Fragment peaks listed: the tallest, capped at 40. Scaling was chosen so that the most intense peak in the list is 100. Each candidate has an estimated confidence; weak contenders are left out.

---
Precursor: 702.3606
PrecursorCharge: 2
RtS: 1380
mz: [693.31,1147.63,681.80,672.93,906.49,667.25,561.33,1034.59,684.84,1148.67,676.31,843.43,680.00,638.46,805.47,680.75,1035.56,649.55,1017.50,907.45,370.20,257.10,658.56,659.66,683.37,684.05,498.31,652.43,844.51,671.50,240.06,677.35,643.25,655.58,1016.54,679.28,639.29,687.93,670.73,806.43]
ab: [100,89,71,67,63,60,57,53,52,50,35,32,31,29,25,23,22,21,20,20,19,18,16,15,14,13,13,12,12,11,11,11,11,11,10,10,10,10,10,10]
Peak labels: b2-H2O 240.06 | y2-NH3 257.10 | y3-NH3 370.20 | b5 561.33 | y11 2+ 638.46 | b6 676.31 | b6 13C 677.35 | parent-H2O 2+ 693.31 | y7 843.43 | y7 13C 844.51 | b9 1017.50
Top hit: KESESDR(+0.98)PSLVR
Conf.: unlikely
Not ruled out: RC(+57.02)ARSPDSVVTR, unlikely
Precursor neutral mass: 1402.707 Da

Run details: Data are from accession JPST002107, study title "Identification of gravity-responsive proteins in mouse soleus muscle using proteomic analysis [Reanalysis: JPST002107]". The biological material was derived from Mus musculus. Sample details: strain: C57BL/6J; material: soleus muscle; treatment: hindlimb unloading. Proteolytic enzyme: trypsin. Mass spectrometer: LTQ Orbitrap Elite. Expect fragment mass errors of up to 0.5 m/z.